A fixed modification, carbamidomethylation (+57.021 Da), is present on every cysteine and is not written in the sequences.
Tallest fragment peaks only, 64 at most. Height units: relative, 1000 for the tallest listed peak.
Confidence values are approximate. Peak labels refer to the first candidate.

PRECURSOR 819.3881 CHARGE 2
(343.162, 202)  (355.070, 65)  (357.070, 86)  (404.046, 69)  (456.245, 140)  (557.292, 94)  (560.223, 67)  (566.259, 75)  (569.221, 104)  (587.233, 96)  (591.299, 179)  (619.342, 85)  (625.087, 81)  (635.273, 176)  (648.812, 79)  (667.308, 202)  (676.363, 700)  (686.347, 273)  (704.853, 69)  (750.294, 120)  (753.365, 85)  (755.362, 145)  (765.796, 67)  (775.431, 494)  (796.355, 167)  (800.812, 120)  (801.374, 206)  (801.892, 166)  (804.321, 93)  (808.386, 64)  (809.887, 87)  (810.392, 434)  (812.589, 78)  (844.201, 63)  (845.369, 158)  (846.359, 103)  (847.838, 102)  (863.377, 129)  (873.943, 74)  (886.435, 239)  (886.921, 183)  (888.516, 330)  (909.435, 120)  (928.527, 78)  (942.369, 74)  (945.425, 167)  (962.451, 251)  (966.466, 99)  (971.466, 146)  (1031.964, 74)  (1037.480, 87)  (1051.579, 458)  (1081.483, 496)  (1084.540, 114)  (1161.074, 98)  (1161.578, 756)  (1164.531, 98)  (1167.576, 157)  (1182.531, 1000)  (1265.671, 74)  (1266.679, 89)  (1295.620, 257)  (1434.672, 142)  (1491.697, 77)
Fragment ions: y5 = 566.259 | y6 +T = 667.308 | y7 +E = 796.355 | y8 +L = 909.435 | y9 +G = 966.466 | y10 +N(+0.98) = 1081.483 | y11 +T = 1182.531 | y12 +I = 1295.620 | y13²⁺ +I = 704.853 | b3 +DNI = 343.162 | b4 +I = 456.245 | b5 +T = 557.292 | b9 = 971.466 | y11-H2O = 1164.531 | y14-NH3²⁺ = 753.365
Top hit: DNIITN(+0.98)GLETTCASK - 0.99
Modified residues: deamidation on N6
Error: +0.1 ppm
Share of listed intensity explained: 28%
Bond coverage: 9 of 14
Measured neutral mass: 1636.762 Da
Stretches of unproven order: D1-N2, T11-K15

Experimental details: organism=Staphylococcus aureus. The proteins were cleaved with trypsin. Instrument = LTQ Orbitrap; fragmentation = CID.